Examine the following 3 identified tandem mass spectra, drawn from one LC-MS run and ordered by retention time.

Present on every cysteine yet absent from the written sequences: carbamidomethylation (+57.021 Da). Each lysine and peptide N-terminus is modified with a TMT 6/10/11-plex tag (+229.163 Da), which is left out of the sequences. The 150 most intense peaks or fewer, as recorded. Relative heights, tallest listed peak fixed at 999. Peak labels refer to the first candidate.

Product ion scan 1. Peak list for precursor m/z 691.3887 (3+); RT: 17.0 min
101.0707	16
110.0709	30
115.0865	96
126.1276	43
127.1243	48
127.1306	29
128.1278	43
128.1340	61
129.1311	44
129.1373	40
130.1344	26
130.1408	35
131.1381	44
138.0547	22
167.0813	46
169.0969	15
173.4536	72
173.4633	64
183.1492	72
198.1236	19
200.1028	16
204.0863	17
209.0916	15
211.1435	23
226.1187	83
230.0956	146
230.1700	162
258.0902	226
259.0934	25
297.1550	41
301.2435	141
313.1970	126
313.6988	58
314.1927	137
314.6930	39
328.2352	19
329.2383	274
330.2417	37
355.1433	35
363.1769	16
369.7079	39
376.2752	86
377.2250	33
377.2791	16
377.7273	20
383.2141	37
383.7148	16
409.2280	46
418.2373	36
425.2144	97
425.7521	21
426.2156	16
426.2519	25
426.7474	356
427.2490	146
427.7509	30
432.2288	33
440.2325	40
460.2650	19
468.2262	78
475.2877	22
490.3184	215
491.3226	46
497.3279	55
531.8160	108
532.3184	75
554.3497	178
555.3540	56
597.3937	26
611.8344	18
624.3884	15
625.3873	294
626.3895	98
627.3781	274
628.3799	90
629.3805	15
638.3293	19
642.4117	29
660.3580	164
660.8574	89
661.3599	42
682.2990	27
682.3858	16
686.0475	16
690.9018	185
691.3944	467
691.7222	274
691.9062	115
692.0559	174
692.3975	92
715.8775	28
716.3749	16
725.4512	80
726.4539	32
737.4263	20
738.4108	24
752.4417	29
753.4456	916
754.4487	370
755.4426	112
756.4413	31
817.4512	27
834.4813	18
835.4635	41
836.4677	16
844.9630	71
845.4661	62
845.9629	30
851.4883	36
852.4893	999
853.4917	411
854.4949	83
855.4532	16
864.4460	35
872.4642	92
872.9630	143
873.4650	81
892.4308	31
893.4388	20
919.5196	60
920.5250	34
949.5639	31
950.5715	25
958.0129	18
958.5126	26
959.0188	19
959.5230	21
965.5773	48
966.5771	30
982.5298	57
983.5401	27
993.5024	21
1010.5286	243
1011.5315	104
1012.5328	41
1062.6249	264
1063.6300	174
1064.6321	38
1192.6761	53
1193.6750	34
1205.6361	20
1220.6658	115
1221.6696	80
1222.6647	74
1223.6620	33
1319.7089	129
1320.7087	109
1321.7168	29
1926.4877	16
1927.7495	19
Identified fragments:
- y1, 376.2752
- y2, 490.3184
- y3, 627.3781
- y3^2+, 314.1927
- y4, 755.4426
- y5, 852.4893
- y5^2+, 426.7474
- y6, 965.5773
- y7, 1062.6249
- y7^2+, 531.8160
- y8^2+, 611.8344
- y9, 1319.7089
- y9^2+, 660.3580
- y14^2+, 872.4642
- b1, 329.2383
- b3, 497.3279
- b4, 554.3497
- b5, 625.3873
- b6, 753.4456
- b8, 1010.5286
- b10, 1220.6658
- y4-18, 737.4263
- y4-17, 738.4108
- y4-17^2+, 369.7079
- y5-17, 835.4635
- y5-17^2+, 418.2373
- y8-17, 1205.6361
- y10-17^2+, 715.8775
- b8-17, 993.5024
- a1, 301.2435
- a5, 597.3937
- a6, 725.4512
- a8, 982.5298
- a10, 1192.6761
- int. PA, 169.0969
- int. PL-28, 183.1492
- int. QP-28, 198.1236
- int. AQ, 200.1028
- int. PL, 211.1435
- int. QP, 226.1187
- int. PC-28, 230.0956
- int. PC, 258.0902
- int. AQP, 297.1550
- int. PCP, 355.1433
- int. PQH, 363.1769
- int. PAGAQ, 425.2144
- int. PCPL, 468.2262
- Imm-Q, 101.0707
- Imm-H, 110.0709
- tag ion, 230.1700
- reporter ion, 126.1276
- reporter ion, 127.1243
- reporter ion, 127.1306
- reporter ion, 128.1278
- reporter ion, 128.1340
- reporter ion, 129.1311
- reporter ion, 129.1373
- reporter ion, 130.1344
- reporter ion, 130.1408
- reporter ion, 131.1381
- int. PC isotope, 259.0934
- y3^2+ isotope, 314.6930
- b1 isotope, 330.2417
- y1 isotope, 377.2791
- int. PAGAQ isotope, 426.2156
- y5^2+ isotope, 427.2490
- y5^2+ 2nd isotope, 427.7509
- y2 isotope, 491.3226
- y7^2+ isotope, 532.3184
- b4 isotope, 555.3540
- b5 isotope, 626.3895
- y3 isotope, 628.3799
- y3 2nd isotope, 629.3805
- y9^2+ isotope, 660.8574
- y9^2+ 2nd isotope, 661.3599
- y10-17^2+ isotope, 716.3749
- a6 isotope, 726.4539
- b6 isotope, 754.4487
- y4 isotope, 756.4413
- y5-17 isotope, 836.4677
- y5 isotope, 853.4917
- y5 2nd isotope, 854.4949
- y14^2+ isotope, 872.9630
- y14^2+ 2nd isotope, 873.4650
- y6 isotope, 966.5771
- a8 isotope, 983.5401
- b8 isotope, 1011.5315
- b8 2nd isotope, 1012.5328
- y7 isotope, 1063.6300
- y7 2nd isotope, 1064.6321
- a10 isotope, 1193.6750
- b10 isotope, 1221.6696
- b10 2nd isotope, 1222.6647
- b10 3rd isotope, 1223.6620
- y9 isotope, 1320.7087
- y9 2nd isotope, 1321.7168
Assignment: VPAGAQPCPLPQHNK
Match confidence: near certain
Formula: C86[13C]8H152N24[15N]2O24S
Error: +1.9 ppm
Intensity explained: 77%
Species: Homo sapiens

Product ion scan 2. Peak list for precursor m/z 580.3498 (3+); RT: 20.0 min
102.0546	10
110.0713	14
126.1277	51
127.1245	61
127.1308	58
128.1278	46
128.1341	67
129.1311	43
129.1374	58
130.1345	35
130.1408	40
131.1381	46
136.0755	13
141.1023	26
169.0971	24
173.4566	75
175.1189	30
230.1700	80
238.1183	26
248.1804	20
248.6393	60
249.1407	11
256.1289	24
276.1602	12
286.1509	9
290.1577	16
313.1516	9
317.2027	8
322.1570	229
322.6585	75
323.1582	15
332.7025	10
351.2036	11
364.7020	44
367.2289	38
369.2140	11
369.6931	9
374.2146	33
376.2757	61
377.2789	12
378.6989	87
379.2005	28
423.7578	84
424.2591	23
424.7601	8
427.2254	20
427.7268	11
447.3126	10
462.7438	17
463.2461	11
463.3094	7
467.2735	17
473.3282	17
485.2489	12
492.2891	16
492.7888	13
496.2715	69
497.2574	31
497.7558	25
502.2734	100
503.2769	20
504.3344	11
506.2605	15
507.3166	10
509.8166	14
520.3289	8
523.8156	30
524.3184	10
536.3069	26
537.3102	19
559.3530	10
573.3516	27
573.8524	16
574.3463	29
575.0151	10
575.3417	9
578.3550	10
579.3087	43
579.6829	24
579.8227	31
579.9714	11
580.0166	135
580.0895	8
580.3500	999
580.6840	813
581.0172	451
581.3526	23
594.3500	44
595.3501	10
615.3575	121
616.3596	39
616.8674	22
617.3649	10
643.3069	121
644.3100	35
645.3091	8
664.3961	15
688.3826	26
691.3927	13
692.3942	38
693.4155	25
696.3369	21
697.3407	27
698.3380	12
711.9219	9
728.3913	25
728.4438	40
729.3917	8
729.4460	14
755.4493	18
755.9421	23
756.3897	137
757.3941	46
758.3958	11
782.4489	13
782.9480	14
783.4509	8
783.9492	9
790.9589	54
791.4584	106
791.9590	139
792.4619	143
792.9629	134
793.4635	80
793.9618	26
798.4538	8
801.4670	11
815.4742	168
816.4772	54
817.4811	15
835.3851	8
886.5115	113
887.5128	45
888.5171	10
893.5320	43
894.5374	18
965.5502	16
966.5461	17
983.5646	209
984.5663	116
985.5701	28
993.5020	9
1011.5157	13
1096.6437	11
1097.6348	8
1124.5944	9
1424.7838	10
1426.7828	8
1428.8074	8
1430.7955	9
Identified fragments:
- y1, 376.2757
- y2, 507.3166
- y3, 594.3500
- y4, 693.4155
- y6, 893.5320
- y9^2+, 711.9219
- b1, 317.2027
- b4^2+, 423.7578
- b5^2+, 467.2735
- b6^2+, 523.8156
- b7^2+, 573.3516
- y7-17^2+, 496.2715
- precursor-18^3+, 574.3463
- precursor^3+, 580.3500
- tag ion, 230.1700
- reporter ion, 126.1277
- reporter ion, 127.1245
- reporter ion, 127.1308
- reporter ion, 128.1278
- reporter ion, 128.1341
- reporter ion, 129.1311
- reporter ion, 129.1374
- reporter ion, 130.1345
- reporter ion, 130.1408
- reporter ion, 131.1381
- y1 isotope, 377.2789
- b4^2+ isotope, 424.2591
- b4^2+ 2nd isotope, 424.7601
- b6^2+ isotope, 524.3184
- b7^2+ isotope, 573.8524
- precursor^3+ isotope, 580.6840
- precursor^3+ 2nd isotope, 581.0172
- precursor^3+ 3rd isotope, 581.3526
- y3 isotope, 595.3501
- y6 isotope, 894.5374
Assignment: SGKDSLVSMK
Match confidence: very likely
Formula: C67[13C]12H138N15[15N]3O22S
Error: +0.5 ppm
Intensity explained: 45%
Species: Homo sapiens
Probably mixed in: HEM(ox)LPASLIQAQR/3 at m/z 580.32, with y1 175.1189, y3 374.2146, y4 502.2734, y5 615.3575, b3 643.3069, y6 728.4438, b4 756.3897, y7 815.4742, y8 886.5115, y9 983.5646, b7 1011.5157, y10 1096.6437, b8 1124.5944

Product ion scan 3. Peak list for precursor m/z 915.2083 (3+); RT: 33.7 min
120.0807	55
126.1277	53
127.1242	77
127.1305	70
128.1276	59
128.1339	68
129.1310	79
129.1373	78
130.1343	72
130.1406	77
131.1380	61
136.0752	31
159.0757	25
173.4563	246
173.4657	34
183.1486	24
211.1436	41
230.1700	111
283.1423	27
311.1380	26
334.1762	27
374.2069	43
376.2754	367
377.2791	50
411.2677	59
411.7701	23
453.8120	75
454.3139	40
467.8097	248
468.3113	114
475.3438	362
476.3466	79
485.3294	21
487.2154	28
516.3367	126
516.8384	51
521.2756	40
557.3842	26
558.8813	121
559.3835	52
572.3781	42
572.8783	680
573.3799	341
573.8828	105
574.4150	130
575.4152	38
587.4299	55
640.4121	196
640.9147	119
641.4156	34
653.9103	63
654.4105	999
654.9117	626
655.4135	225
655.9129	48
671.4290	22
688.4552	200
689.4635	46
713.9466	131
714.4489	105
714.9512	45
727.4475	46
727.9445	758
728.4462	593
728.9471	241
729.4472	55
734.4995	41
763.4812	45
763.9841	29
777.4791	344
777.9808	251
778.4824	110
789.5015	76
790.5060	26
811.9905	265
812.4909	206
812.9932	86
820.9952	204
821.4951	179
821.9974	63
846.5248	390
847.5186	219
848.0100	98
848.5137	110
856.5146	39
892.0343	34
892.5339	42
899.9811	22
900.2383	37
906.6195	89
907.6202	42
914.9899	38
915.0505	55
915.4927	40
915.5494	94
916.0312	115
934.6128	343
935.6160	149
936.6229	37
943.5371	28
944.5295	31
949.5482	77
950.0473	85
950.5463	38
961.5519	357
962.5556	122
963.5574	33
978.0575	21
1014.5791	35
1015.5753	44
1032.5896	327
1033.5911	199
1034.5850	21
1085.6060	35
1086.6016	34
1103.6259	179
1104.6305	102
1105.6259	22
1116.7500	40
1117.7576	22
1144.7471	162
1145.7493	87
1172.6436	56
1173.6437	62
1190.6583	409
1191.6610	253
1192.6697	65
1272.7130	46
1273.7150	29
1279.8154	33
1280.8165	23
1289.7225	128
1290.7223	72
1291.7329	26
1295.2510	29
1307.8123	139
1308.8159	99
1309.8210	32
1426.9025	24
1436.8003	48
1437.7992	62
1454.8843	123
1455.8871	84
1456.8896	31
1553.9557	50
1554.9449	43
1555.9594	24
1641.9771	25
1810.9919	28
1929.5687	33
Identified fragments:
- y1, 376.2754
- y2, 475.3438
- y3, 574.4150
- y4, 688.4552
- y5, 789.5015
- y6, 846.5248
- y7, 961.5519
- y8, 1032.5896
- y9, 1103.6259
- y10, 1190.6583
- y11, 1289.7225
- y12, 1436.8003
- b1, 587.4299
- b2, 734.4995
- b3^2+, 411.2677
- b4, 934.6128
- b4^2+, 467.8097
- b5^2+, 516.3367
- b6, 1144.7471
- b6^2+, 572.8783
- b7, 1307.8123
- b7^2+, 654.4105
- b8, 1454.8843
- b8^2+, 727.9445
- b9, 1553.9557
- b9^2+, 777.4791
- b10^2+, 820.9952
- b11^2+, 856.5146
- b12^2+, 892.0343
- b13^2+, 949.5482
- b14^2+, 978.0575
- b16^2+, 1085.6060
- y3-17, 557.3842
- y4-17, 671.4290
- y7-18, 943.5371
- y7-17, 944.5295
- y8-18, 1014.5791
- y10-18, 1172.6436
- b10-18^2+, 811.9905
- a4, 906.6195
- a6, 1116.7500
- a7, 1279.8154
- int. SA, 159.0757
- int. LP-28, 183.1486
- int. LP, 211.1436
- int. YF-28, 283.1423
- int. YF, 311.1380
- int. FVS, 334.1762
- int. PLY, 374.2069
- int. PLYF, 521.2756
- Imm-F, 120.0807
- Imm-Y, 136.0752
- tag ion, 230.1700
- reporter ion, 126.1277
- reporter ion, 127.1242
- reporter ion, 127.1305
- reporter ion, 128.1276
- reporter ion, 128.1339
- reporter ion, 129.1310
- reporter ion, 129.1373
- reporter ion, 130.1343
- reporter ion, 130.1406
- reporter ion, 131.1380
- y1 isotope, 377.2791
- b3^2+ isotope, 411.7701
- b4^2+ isotope, 468.3113
- y2 isotope, 476.3466
- b5^2+ isotope, 516.8384
- b6^2+ isotope, 573.3799
- b6^2+ 2nd isotope, 573.8828
- y3 isotope, 575.4152
- b7^2+ isotope, 654.9117
- b7^2+ 2nd isotope, 655.4135
- b7^2+ 3rd isotope, 655.9129
- y4 isotope, 689.4635
- b8^2+ isotope, 728.4462
- b8^2+ 2nd isotope, 728.9471
- b8^2+ 3rd isotope, 729.4472
- b9^2+ isotope, 777.9808
- b9^2+ 2nd isotope, 778.4824
- y5 isotope, 790.5060
- b10-18^2+ isotope, 812.4909
- b10-18^2+ 2nd isotope, 812.9932
- b10^2+ isotope, 821.4951
- b10^2+ 2nd isotope, 821.9974
- b12^2+ isotope, 892.5339
- a4 isotope, 907.6202
- b4 isotope, 935.6160
- b4 2nd isotope, 936.6229
- b13^2+ isotope, 950.0473
- b13^2+ 2nd isotope, 950.5463
- y7 isotope, 962.5556
- y7 2nd isotope, 963.5574
- y8-18 isotope, 1015.5753
- y8 isotope, 1033.5911
- y9 isotope, 1104.6305
- y9 2nd isotope, 1105.6259
- a6 isotope, 1117.7576
- b6 isotope, 1145.7493
- y10-18 isotope, 1173.6437
- y10 isotope, 1191.6610
- y10 2nd isotope, 1192.6697
- a7 isotope, 1280.8165
- y11 isotope, 1290.7223
- y11 2nd isotope, 1291.7329
- b7 isotope, 1308.8159
- b7 2nd isotope, 1309.8210
- y12 isotope, 1437.7992
- b8 isotope, 1455.8871
- b8 2nd isotope, 1456.8896
Assignment: KFSLPLYFVSAADGTNVVK
Match confidence: near certain
Formula: C121[13C]12H210N25[15N]3O33
Error: +3.7 ppm
Intensity explained: 85%

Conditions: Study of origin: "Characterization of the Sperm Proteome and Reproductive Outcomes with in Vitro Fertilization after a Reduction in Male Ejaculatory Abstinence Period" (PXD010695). The sample was prepared from Homo sapiens. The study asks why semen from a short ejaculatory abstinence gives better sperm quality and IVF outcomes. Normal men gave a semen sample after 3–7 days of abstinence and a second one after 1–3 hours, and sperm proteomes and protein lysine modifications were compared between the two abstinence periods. The sample: material: sperm from semen; clinical group: normal. Digested with trypsin. Acquired on Orbitrap Fusion with HCD.